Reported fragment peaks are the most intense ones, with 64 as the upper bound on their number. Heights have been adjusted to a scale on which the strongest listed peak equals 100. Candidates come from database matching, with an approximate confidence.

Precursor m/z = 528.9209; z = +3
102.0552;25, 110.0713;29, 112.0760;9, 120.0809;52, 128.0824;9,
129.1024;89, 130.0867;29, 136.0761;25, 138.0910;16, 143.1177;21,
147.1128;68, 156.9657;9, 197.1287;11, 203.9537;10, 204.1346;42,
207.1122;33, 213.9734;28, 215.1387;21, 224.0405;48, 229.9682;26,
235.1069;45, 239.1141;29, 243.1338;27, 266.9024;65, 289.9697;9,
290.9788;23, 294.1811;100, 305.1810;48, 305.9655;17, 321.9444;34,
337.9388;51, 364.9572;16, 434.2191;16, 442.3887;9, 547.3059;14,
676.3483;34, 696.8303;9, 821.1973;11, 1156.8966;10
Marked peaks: y1 at 147.1128 | y2 at 204.1346 | y4 at 434.2191 | y5 at 547.3059 | b4²⁺ at 235.1069 | y1-H2O at 129.1024 | y1-NH3 at 130.0867 | E immonium at 102.0552 | H immonium at 110.0713
Sequence: HHGHGGEPQTLTEGK
Confidence: good, 90%
Alternatives: n/a
Modified residues: none
Explained intensity: 31%
Bonds covered: 5 of 14
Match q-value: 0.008
Protein: Probable molybdopterin-guanine dinucleotide biosynthesis adapter protein (mobB, O31704)
Protein's organism: Bacillus subtilis
Observed mass: 1583.741 Da
Residues whose order the peaks leave open: H1-H4, G5-T10, T12-E13

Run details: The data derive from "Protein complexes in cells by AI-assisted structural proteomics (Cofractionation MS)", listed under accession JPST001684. Sample origin: Bacillus subtilis subsp. subtilis str. 168. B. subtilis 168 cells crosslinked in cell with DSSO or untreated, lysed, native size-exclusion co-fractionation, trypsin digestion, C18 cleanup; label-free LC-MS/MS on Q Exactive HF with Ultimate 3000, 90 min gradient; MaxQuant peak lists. The sample: strain: 168. Protease: trypsin.